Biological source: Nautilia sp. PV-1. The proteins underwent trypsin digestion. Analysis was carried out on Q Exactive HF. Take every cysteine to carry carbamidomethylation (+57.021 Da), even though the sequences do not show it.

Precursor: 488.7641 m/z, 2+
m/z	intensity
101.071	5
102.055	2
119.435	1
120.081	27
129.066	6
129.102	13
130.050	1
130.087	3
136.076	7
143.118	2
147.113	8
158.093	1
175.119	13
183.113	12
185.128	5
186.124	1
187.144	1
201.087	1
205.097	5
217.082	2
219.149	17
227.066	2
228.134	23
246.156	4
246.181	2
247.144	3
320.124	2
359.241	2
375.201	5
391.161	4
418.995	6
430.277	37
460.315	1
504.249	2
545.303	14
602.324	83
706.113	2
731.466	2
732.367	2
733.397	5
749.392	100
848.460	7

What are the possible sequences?
GAVFGDAIAR (99%)

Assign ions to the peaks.
175.119: y1, 246.156: y2, 359.241: y3, 430.277: y4, 545.303: y5, 602.324: y6, 749.392: y7, 848.460: y8, 129.066: b2, 228.134: b3, 375.201: b4, 158.093: y1-NH3, 732.367: y7-NH3, 101.071: a2, 185.128: AI internal, 205.097: FG internal, 219.149: VF-CO internal, 247.144: VF internal, 320.124: FGD internal, 391.161: FGDA internal, 120.081: Imm-F